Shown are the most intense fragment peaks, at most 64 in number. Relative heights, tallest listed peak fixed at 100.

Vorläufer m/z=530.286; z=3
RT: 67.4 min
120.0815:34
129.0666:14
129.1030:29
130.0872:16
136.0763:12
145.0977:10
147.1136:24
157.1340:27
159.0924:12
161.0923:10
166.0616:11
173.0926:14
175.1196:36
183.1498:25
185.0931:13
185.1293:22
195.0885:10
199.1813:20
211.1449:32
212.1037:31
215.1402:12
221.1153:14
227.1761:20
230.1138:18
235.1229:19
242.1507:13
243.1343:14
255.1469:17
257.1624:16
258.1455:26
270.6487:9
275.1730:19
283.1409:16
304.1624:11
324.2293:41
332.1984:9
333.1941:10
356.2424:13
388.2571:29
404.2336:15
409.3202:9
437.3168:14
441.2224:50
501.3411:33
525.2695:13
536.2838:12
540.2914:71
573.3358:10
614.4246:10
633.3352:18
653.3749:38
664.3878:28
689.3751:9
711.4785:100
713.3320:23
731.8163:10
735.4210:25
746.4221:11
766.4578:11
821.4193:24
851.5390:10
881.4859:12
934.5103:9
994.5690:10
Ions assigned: [(147.1136, "y1"), (275.1730, "y2"), (388.2571, "y3"), (501.3411, "y4"), (614.4246, "y5"), (711.4785, "y6"), (356.2424, "y6^2+"), (129.0666, "b2"), (230.1138, "b3"), (129.1030, "y1-H2O"), (130.0872, "y1-NH3"), (257.1624, "y2-H2O"), (258.1455, "y2-NH3"), (851.5390, "y8-CH4SO"), (212.1037, "b3-H2O"), (283.1409, "b4-H2O"), (525.2695, "b6-H2O"), (713.3320, "b8-H2O"), (324.2293, "int. PLL"), (437.3168, "int. PLLL")]
Best hit: GATALEMGM[Oxidation]PLLLQK
Confidence in the match: 70%
Close rivals: GATALEM[Oxidation]GMPLLLQK (confidence 30%)
Too few site-determining ions to place the modification firmly.
Protein: Telomere-associated protein RIF1 (RIF1, Q5UIP0)
Location: 203-217
Observed mass: 1587.836 Da

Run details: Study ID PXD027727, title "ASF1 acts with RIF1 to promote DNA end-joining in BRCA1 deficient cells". Origin (species): Homo sapiens. Protease used: trypsin. Fragmentation by HCD; spectra measured on Q Exactive HF.